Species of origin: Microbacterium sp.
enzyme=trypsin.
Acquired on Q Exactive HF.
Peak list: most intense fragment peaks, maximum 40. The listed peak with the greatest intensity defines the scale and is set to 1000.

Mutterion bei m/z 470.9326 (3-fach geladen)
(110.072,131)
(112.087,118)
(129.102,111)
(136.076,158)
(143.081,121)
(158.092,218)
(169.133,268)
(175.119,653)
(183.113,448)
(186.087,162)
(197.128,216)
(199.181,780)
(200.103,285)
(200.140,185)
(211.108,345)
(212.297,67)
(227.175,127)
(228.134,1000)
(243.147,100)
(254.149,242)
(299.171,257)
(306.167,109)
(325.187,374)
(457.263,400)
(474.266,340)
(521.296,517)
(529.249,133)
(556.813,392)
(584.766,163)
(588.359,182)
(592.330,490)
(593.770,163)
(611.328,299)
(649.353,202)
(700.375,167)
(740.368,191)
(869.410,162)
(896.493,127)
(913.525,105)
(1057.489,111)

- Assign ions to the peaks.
  228.134  b2
175.119  y1
521.296  y10++
592.330  y12++
457.263  y8++
556.813  y11++
325.187  int. GAPV
211.108  b2-NH3
200.103  int. AAG
169.133  int. PV-CO
299.171  b3
158.092  y1-NH3
197.128  int. PV
649.353  y13++
200.140  a2
588.359  y5
700.375  y6-NH3
186.087  int. NA
896.493  y8-NH3
143.081  int. AA
112.087  imm(R-NH3)
913.525  y8

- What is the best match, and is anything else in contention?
  LNAAGAPVEGTVRR
Est. probability: 0.99
Further peaks fit a co-eluting peptide: IIESTEEHGLER/3 at m/z 471.57, with b2 227.175, y4 474.266, y5 611.328, y6 740.368, y7 869.410, y9 1057.489